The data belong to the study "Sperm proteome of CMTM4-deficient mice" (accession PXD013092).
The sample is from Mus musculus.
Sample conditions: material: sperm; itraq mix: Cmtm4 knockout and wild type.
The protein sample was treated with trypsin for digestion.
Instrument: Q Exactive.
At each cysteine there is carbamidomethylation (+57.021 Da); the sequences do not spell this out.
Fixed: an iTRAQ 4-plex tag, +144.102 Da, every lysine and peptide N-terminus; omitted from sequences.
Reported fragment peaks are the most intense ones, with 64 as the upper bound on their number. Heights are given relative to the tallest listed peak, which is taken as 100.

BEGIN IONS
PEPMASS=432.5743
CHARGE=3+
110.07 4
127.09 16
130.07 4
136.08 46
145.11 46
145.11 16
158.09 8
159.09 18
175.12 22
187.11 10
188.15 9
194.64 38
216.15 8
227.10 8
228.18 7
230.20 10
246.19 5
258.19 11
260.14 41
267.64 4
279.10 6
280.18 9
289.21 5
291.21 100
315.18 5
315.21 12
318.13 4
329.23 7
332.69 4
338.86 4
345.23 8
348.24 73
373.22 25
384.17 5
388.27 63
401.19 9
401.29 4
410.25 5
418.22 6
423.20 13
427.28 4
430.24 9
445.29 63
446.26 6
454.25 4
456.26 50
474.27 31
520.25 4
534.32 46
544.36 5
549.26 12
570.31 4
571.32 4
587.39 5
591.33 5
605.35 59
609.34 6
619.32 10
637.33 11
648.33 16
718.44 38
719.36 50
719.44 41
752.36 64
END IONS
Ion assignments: [(291.21, "y1"), (388.27, "y2"), (194.64, "y2^2"), (445.29, "y3"), (544.36, "y4"), (260.14, "b1"), (373.22, "b2"), (474.27, "b3"), (637.33, "b4"), (752.36, "b5"), (427.28, "y3-18"), (456.26, "b3-18"), (619.32, "b4-18"), (345.23, "a2"), (609.34, "a4"), (279.10, "internal YD"), (136.08, "imm Y"), (145.11, "whole tag")]
Rank 1: DLTYDVGPK
Match confidence: very strong, 99%
Chemical formula: C53[13C]6H94N12[15N]2O18
Theoretical neutral mass: 1294.7013 Da
Share of listed intensity explained: 49%
Bond coverage: 8 of 8
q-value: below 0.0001
Observed mass: 1294.701 Da